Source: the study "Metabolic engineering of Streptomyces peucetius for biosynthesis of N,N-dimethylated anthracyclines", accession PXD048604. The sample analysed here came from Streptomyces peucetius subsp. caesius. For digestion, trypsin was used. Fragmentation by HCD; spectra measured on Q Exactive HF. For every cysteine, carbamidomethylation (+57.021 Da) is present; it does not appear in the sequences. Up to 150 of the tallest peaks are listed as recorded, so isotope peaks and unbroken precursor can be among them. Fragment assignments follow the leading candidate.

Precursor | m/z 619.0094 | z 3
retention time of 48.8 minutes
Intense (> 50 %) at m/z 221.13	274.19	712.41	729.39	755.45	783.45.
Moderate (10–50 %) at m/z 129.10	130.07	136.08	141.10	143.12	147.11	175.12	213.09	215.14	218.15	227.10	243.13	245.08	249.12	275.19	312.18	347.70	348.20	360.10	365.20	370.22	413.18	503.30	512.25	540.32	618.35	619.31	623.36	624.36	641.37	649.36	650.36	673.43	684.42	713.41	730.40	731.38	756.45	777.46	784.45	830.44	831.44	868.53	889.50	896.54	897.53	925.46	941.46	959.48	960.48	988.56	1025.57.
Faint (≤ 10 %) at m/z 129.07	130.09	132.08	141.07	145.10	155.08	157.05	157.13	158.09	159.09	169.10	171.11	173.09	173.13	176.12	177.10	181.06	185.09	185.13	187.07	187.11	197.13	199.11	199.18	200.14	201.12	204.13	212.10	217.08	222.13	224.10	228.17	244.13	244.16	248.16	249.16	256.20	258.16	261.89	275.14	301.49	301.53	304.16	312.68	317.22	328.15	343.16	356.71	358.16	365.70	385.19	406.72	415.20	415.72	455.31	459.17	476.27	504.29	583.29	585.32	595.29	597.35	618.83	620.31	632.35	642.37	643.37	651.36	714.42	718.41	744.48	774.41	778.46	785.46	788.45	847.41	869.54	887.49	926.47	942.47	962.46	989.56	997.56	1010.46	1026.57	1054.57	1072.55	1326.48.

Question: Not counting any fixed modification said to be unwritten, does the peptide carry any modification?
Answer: The answer is no.

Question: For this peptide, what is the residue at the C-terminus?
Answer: K = lysine.

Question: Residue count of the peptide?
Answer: Residue count: 17.

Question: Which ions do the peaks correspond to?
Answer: y1 at 147.11; y2 at 218.15; y3 at 317.22; y4 at 503.30; y5 at 632.35; y6 at 729.39; y6^2+ at 365.20; y7 at 830.44; y7^2+ at 415.72; y8 at 959.48; b3 at 370.22; b5 at 540.32; b6 at 641.37; b7 at 712.41; b7^2+ at 356.71; b8 at 783.45; b9 at 896.54; b10 at 1025.57; y1-18 at 129.10; y1-17 at 130.09; y2-18 at 200.14; y2-17 at 201.12; y7-18^2+ at 406.72; y9-18 at 1054.57; b3-17^2+ at 177.10; b6-18 at 623.36; b6-18^2+ at 312.18; b7-18^2+ at 347.70; b10-18^2+ at 504.29; a7 at 684.42; a8 at 755.45; int TAA at 244.13; int ETP at 328.15; int PEW at 413.18; int EWV at 415.20; int PEWV at 512.25; int PEWVA at 583.29; imm(W) at 159.09; b6-18^2+ isotope at 312.68; b7-18^2+ isotope at 348.20; y6^2+ isotope at 365.70; b6-18 isotope at 624.36; y6 isotope at 730.40; b8 isotope at 784.45; b8 2nd isotope at 785.46; y7 isotope at 831.44; y8 isotope at 960.48; b10 isotope at 1026.57

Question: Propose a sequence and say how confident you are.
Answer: {"RVNLGTAALETPEWVAK": "99%"}